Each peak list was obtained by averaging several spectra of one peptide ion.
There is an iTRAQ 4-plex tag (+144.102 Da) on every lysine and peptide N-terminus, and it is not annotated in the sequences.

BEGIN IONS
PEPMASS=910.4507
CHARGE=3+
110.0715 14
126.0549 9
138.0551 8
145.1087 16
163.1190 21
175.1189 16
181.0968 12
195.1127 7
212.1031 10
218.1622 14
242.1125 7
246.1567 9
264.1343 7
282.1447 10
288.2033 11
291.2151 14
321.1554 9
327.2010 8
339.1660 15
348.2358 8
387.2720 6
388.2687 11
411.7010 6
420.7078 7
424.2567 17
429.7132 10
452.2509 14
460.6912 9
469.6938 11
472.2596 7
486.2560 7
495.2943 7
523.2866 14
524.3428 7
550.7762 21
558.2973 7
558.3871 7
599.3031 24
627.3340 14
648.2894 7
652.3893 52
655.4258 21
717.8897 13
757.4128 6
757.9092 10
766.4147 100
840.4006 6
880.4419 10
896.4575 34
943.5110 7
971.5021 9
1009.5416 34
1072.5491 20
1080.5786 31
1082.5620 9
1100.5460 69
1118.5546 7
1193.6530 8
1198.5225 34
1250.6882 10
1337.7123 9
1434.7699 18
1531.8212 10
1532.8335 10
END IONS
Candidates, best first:
1. RQES(ph)GSSLEPPSGLALEDGAHVLR (prob. 0.50)
2. RQESGS(ph)SLEPPSGLALEDGAHVLR (prob. 0.25)
3. RQESGSS(ph)LEPPSGLALEDGAHVLR (prob. 0.20)
Protein's organism: Mus musculus
Assignments, assuming the first: imm H at 110.0715, cleaved tag at 145.1087, y1 at 175.1189, internal PP at 195.1127, internal PSG at 242.1125, internal PPS-H2O at 264.1343, internal PPS at 282.1447, y2 at 288.2033, internal PPSG at 339.1660, y3 at 387.2720, b7-H3PO4++ at 429.7132, internal PPSGL at 452.2509, b7-H2O++ at 469.6938, b8-H3PO4++ at 486.2560, internal PPSGLA at 523.2866, b9-H3PO4++ at 550.7762, b10-H3PO4++ at 599.3031, b4-H3PO4 at 627.3340, b10++ at 648.2894, y6 at 652.3893, y14++ at 717.8897, y15-H2O++ at 757.4128, y15-H2O++ 13C at 757.9092, y15++ at 766.4147, y8 at 896.4575, b8-H3PO4 at 971.5021, y9 at 1009.5416, y10 at 1080.5786, b9-H3PO4 at 1100.5460, y11 at 1193.6530, b9 at 1198.5225, y12 at 1250.6882, y13 at 1337.7123, y14 at 1434.7699, y15 at 1531.8212, y15 13C at 1532.8335

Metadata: Sample: Mus musculus. Which fragmentation method? HCD.